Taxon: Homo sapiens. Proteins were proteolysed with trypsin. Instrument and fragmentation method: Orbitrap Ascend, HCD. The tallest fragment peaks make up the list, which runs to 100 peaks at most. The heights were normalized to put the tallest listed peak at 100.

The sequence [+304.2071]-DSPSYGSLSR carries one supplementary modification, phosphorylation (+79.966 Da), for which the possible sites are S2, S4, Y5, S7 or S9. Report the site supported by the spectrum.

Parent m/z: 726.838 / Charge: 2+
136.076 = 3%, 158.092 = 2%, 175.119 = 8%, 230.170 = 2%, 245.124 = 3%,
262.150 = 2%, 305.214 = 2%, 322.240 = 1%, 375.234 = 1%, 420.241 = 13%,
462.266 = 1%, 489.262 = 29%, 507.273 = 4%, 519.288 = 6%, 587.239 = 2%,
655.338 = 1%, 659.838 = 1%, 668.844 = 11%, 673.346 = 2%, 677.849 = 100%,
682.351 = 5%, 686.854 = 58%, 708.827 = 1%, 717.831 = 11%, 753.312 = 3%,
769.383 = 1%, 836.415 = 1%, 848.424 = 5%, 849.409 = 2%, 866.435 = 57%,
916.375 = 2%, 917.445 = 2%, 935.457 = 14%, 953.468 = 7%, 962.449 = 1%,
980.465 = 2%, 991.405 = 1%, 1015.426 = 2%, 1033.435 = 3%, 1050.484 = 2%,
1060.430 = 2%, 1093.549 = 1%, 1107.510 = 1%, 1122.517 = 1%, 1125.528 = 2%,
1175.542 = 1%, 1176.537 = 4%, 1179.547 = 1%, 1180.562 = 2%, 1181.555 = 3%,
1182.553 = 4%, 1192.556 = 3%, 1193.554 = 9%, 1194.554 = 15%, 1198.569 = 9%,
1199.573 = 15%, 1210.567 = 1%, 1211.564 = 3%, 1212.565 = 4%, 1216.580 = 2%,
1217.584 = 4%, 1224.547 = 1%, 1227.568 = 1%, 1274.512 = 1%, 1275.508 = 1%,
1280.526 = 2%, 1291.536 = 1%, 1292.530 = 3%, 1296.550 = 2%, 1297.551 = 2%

It is S2, and not S4, that fits b2 at 587.239, y7 at 769.383 and y8 at 866.435. b2 at 587.239, y6 at 682.351 and y8 at 866.435 will fit S2 but will not fit Y5. The modification must be on S2, not on S7, to fit y5 at 519.288, y6 at 682.351 and y8 at 866.435. Modified at S2: [+304.2071]-DS[+79.9663]PSYGSLSR.

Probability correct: 99%
Identified fragments: 136.076 immonium Y; 158.092 y1-NH3; 175.119 y1; 245.124 y2-NH3; 262.150 y2; 305.214 cleaved tag; 375.234 y3; 420.241 b1; 462.266 y4; 489.262 b2-H3PO4; 519.288 y5; 587.239 b2; 673.346 b4-H3PO4; 677.849 parent-H3PO4++; 682.351 y6; 717.831 parent-H2O++; 753.312 b4-H2O; 769.383 y7; 836.415 b5-H3PO4; 848.424 y8-H2O; 849.409 y8-NH3; 866.435 y8; 916.375 b5-H2O; 935.457 y9-H3PO4; 980.465 b7-H3PO4; 991.405 b6; 1015.426 y9-H2O; 1033.435 y9; 1060.430 b7-H2O; 1093.549 b8-H3PO4